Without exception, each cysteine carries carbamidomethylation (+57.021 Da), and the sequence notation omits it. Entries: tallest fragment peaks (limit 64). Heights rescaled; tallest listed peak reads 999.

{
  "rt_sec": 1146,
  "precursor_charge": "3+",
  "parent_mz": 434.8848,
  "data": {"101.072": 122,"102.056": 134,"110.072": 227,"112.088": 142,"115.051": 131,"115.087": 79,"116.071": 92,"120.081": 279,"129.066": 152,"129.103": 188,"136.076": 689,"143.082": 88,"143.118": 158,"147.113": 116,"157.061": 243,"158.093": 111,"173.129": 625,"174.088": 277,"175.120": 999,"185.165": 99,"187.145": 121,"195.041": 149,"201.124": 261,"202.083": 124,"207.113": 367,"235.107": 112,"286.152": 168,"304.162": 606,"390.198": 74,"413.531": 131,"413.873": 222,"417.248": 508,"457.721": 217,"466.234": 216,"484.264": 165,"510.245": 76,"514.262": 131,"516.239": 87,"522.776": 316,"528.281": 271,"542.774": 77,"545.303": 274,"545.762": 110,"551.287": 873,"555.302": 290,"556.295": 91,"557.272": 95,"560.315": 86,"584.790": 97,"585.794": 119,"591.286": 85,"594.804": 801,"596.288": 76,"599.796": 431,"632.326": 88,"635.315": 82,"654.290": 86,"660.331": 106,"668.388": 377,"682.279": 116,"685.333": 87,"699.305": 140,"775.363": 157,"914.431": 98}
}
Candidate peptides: {"NSGLRDDQLER": "very high"}
Calculated monoisotopic mass: 1301.6324 Da
Precursor error: +0.1 ppm
Matched intensity: 47%
Bonds covered: 10 of 10
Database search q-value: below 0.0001
Protein: Endocytosis protein 3 (FUG_LOCUS462764, A0A4V6J8X8)
Protein positions: 38-48
Taxon: Gibberella zeae
Observed mass: 1301.633 Da
Peaks accounted for: 101.07 Q immonium; 102.06 E immonium; 112.09 R-NH3 immonium; 158.09 y1-NH3; 174.09 a2; 175.12 y1; 202.08 b2; 286.15 y2-H2O; 304.16 y2; 417.25 y3; 457.72 y7-NH3^2+; 466.23 y7^2+; 514.26 y8-NH3^2+; 522.78 y8^2+; 542.77 y9-NH3^2+; 545.30 y4; 551.29 y9^2+; 585.79 y10-H2O^2+; 594.80 y10^2+; 660.33 y5; 775.36 y6; 914.43 y7-NH3

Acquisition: Organism of origin: Fusarium graminearum. Conditions of this sample: extract: stress granule-enriched fraction. The proteins had been digested by trypsin. For these measurements the instrument was Q Exactive.